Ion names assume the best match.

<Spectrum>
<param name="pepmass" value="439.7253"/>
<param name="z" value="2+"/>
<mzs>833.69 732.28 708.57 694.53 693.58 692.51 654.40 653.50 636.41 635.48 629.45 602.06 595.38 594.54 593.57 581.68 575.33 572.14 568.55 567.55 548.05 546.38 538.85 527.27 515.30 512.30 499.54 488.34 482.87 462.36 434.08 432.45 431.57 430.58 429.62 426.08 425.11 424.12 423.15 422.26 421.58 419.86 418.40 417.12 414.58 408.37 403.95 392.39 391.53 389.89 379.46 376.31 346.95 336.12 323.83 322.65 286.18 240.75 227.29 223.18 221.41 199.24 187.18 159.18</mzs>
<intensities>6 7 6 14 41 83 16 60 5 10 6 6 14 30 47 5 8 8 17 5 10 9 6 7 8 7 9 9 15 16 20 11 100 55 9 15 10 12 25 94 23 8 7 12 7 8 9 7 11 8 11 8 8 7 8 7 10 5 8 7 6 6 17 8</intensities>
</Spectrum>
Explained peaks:
391.53,y3+
462.36,y4+
593.57,y5+
692.51,y6+
346.95,y6++
187.18,b2+
286.18,b3+
417.12,b4+
488.34,b5+
635.48,b6+
732.28,b7+
227.29,y2-NH3+
159.18,a2+
430.58,precursor-H2O++
636.41,b6+ isotope
693.58,y6+ isotope
Peptide matches:
* GEVMAFPK - 0.99
Molecular formula: C40H63N9O11S | Monoisotopic mass: 877.4368 Da | Precursor mass error: -0.8 ppm | Matched intensity: 33% | Order not shown by the fragments: G1-E2

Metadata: Taxon: Selaginella moellendorffii. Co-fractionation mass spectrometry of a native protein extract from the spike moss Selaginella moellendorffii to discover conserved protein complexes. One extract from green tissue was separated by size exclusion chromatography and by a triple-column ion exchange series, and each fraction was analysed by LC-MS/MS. Sample conditions: run type: fraction series; material: green tissue; extract: native protein extract, size exclusion chromatography; fraction: SEC fraction 33. The protease here was trypsin. These spectra were measured on Orbitrap Fusion Lumos. Low-resolution MS/MS; allow 0.5 m/z on fragment masses.